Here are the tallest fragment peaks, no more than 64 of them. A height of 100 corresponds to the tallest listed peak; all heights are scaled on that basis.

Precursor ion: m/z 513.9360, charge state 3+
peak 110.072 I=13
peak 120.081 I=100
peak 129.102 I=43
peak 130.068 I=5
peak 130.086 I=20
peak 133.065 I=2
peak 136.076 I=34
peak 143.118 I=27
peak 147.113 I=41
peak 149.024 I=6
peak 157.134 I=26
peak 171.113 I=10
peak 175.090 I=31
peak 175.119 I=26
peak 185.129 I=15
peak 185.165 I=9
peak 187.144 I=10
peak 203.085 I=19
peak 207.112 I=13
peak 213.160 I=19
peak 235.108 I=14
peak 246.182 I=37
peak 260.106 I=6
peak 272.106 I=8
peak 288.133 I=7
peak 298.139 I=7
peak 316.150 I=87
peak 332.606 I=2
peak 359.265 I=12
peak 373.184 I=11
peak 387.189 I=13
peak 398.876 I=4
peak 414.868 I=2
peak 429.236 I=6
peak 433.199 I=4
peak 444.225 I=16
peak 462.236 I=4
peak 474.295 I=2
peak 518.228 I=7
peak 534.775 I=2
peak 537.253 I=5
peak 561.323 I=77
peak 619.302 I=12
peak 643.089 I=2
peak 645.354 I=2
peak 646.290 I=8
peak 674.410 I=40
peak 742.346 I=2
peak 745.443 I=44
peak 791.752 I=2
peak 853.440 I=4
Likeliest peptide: MASFVGAMAISDLVK [0.99]
Modifications: none
Formula: C68H114N16O20S2
Monoisotopic mass: 1538.7837 Da
Mass error: +1.6 ppm
Matched intensity: 75%
Organism: Arabidopsis thaliana
Order not fixed by the main ion series: M1-A2, S3-M8
Peak assignments: 120.081 immonium F | 316.150 ISD internal | 561.323 y5 | 745.443 y7 | 129.102 y1-H2O | 147.113 y1 | 674.410 y6 | 246.182 y2 | 175.090 a2 | 157.134 AI-CO internal | 130.086 y1-NH3 | 203.085 b2 | 213.160 LV internal | 185.129 AI internal | 235.108 SF internal | 387.189 AISD internal | 207.112 SF-CO internal | 359.265 y3 | 185.165 LV-CO internal | 272.106 b3-H2O | 298.139 ISD-H2O internal | 260.106 GAM internal | 429.236 ISDL internal | 474.295 y4

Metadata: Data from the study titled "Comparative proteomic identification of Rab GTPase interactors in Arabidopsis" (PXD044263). Species sampled: Arabidopsis thaliana. Sample conditions: strain: Col-0; material: roots; treatment: naphthyl acetic acid; dose: 5 µM; time: 3 days after treatment (17 days growth); medium: 0.3x Murashige and Skoog, 1% sucrose, liquid; extract: anti-GFP co-immunoprecipitation of crosslinked microsomes. Proteolysis was carried out with trypsin. The mass spectrometer used for acquisition was Q Exactive.